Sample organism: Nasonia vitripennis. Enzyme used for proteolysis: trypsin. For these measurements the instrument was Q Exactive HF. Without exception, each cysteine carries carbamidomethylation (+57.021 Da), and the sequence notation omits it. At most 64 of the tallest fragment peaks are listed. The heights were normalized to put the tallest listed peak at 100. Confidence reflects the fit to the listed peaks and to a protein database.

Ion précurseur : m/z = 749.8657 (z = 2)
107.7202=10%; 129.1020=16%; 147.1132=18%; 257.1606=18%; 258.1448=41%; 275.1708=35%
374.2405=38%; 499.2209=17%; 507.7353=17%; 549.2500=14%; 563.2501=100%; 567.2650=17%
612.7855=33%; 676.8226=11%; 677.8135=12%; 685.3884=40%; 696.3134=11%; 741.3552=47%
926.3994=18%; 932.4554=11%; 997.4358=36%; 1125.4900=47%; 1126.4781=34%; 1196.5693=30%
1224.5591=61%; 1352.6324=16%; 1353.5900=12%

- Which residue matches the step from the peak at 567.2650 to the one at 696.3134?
  A difference of 129.0484 is observed; it matches glutamate (E), residue mass 129.0426.

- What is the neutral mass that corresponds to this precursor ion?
  1497.717 Da; that is (m/z − 1.00728) times 2.

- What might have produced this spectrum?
    TGRHDETEAQVQK (secure, 99%)

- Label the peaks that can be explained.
  b10++ at 563.2501, b11 at 1224.5591, b10 at 1125.4900, precursor-NH3++ at 741.3552, y2-NH3 at 258.1448, y3 at 374.2405, b9 at 997.4358, y2 at 275.1708, b11++ at 612.7855, a11 at 1196.5693, y2-H2O at 257.1606, y1 at 147.1132, b8 at 926.3994, b5 at 567.2650, b9++ at 499.2209, b12 at 1352.6324, y1-H2O at 129.1020, b5-H2O at 549.2500, b6 at 696.3134

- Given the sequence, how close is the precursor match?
  Computed m/z 749.8659, giving -0.2 ppm error.

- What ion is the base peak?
  The annotation at m/z 563.2501 is b10++, which stands for the first 10 residues (TGRHDETEAQ), charge 2+.